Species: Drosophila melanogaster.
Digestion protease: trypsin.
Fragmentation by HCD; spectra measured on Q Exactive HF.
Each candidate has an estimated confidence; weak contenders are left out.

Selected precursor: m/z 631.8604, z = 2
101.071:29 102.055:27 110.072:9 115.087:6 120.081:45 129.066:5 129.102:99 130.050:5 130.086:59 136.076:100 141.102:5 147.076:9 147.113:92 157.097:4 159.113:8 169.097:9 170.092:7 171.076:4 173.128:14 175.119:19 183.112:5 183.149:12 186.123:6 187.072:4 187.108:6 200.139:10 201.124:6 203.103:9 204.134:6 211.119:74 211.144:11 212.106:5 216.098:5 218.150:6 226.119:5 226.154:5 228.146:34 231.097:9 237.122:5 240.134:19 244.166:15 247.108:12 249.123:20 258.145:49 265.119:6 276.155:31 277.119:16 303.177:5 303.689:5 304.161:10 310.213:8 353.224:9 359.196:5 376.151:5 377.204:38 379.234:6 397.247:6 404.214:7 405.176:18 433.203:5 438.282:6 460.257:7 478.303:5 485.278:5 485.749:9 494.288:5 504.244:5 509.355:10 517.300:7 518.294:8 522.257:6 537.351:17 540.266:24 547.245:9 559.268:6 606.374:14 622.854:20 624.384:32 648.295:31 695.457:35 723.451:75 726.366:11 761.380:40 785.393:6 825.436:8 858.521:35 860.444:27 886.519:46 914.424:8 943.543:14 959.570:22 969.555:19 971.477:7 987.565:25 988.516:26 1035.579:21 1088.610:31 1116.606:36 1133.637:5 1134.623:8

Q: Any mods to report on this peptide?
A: None.

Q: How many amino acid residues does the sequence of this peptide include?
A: 11 amino acid residues.

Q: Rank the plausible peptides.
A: ARPLVSVYTEK [0.99]

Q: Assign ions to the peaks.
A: immonium E at 102.055, y1-H2O at 129.102, y1-NH3 at 130.086, immonium Y at 136.076, y1 at 147.113, VS-CO internal at 159.113, VS-H2O internal at 169.097, PL-CO internal at 183.149, VS internal at 187.108, TE-CO internal at 203.103, b2-NH3 at 211.119, PL internal at 211.144, b2 at 228.146, TE internal at 231.097, YT-CO internal at 237.122, YT-H2O internal at 247.108, y2-H2O at 258.145, YT internal at 265.119, y2 at 276.155, b6-H2O^2 at 303.689, PLV internal at 310.213, b7-H2O^2 at 353.224, y3-H2O at 359.196, y3 at 377.204, PLVS internal at 397.247, y7-H2O^2 at 404.214, b4 at 438.282, b9-H2O^2 at 485.278, b9^2 at 494.288, a5 at 509.355, y9^2 at 518.294, y4-H2O at 522.257, b5 at 537.351, y4 at 540.266, b6-H2O at 606.374, prec-H2O^2 at 622.854, b6 at 624.384, a7 at 695.457, b7 at 723.451, y6 at 726.366, y7 at 825.436, a8 at 858.521, b8 at 886.519, a9 at 959.570, b9-H2O at 969.555, b9 at 987.565, y9 at 1035.579, a10 at 1088.610, b10 at 1116.606

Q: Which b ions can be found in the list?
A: b2, b4, b5, b6, b7, b8, b9 and b10.

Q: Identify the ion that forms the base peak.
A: Identity of m/z 136.076: immonium Y - the immonium ion of tyrosine.

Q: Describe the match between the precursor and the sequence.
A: The calculated m/z equals 631.8588; accordingly, the error equals +2.5 ppm.

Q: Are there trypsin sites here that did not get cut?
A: Zero missed sites.